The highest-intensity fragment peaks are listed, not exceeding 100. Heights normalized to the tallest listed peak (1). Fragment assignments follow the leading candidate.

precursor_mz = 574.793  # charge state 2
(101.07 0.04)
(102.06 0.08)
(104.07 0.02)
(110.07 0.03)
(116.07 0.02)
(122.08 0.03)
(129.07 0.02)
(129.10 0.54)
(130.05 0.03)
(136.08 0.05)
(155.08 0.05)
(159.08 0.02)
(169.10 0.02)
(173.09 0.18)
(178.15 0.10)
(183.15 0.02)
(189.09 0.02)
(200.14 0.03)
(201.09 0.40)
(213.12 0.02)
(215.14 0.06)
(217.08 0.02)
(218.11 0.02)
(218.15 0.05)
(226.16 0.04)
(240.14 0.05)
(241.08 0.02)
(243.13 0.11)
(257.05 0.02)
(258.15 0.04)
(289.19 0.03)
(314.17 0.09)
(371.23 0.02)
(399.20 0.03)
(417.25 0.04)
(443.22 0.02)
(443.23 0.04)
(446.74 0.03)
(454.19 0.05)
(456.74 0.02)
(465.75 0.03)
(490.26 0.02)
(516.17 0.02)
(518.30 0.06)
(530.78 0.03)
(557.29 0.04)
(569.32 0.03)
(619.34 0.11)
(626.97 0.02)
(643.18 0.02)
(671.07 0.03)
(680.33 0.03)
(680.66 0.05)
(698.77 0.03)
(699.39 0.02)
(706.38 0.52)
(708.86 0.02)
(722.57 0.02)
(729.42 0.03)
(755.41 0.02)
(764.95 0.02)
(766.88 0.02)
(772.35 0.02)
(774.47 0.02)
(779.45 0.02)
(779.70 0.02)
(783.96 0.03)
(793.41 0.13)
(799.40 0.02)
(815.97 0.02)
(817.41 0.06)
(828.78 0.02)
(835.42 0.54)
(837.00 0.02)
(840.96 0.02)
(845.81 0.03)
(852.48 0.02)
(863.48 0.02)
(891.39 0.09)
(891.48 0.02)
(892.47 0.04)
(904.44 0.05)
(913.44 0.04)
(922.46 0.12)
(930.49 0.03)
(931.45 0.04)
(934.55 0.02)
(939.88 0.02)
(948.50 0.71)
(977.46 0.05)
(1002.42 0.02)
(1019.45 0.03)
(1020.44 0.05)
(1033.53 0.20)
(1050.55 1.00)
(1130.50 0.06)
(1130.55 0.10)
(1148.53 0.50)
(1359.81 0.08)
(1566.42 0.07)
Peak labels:
ion	m/z
y2	218.15
y3	289.19
y4	417.25
y5	518.30
y6	619.34
y7	706.38
y8	835.42
y9	948.50
b2	201.09
b3	314.17
b4	443.22
y2-H2O	200.14
y8-H2O	817.41
y9-H2O	930.49
y9-H2O++	465.75
a2	173.09
imm(Q)	101.07
imm(E)	102.06
Putative peptide: AELESTTQAKA [very strong, 99%]
Theoretical neutral mass: 1147.5721 Da
Explained intensity: 38%
Cleavages seen: 8 of 10
Source protein: Spectrin beta chain, non-erythrocytic 4 (SPTBN4, Q9H254)
Location: 1393-1403
Species: Homo sapiens
Neutral mass: 1147.571 Da

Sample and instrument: The sample was taken from Homo sapiens. Experimental condition: strain: HCT116; material: colon cancer cells. Sample preparation did not include digestion with a protease. What were the spectra measured on? Orbitrap Fusion Lumos.